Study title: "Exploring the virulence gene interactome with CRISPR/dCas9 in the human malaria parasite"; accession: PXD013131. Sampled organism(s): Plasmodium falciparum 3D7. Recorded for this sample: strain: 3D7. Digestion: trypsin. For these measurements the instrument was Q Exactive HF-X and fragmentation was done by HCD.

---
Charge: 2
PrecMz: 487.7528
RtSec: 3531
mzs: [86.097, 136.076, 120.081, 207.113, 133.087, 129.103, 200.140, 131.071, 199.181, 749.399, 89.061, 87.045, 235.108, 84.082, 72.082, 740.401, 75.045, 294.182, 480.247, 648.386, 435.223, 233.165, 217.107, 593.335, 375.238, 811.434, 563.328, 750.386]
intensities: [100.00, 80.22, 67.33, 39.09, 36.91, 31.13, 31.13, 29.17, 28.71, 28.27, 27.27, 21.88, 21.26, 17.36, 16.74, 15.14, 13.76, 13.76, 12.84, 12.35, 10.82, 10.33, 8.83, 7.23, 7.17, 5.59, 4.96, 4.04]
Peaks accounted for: y2 +FK 294.182 | y4 +GE 480.247 | y5 +I 593.335 | y6 +F 740.401 | y7 +A 811.434 | b2 +YA 235.108 | y1-H2O 129.103 | a2 207.113 | immonium K-NH3 84.082 | immonium L/I 86.097 | immonium F 120.081 | immonium Y 136.076
Plausible peptides:
1. YAFIGEFK (99%)
Modifications: none
Molecular formula: C49H67N9O12
Error: +0.1 ppm
Bonds covered: 5 of 7
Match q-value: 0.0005
From protein: Apicoplast integral membrane protein, putative (PF3D7_1021300, Q8IJJ0)
Protein positions: 222-229
Observed mass: 973.491 Da
Stretches of unproven order: G5-E6, F7-K8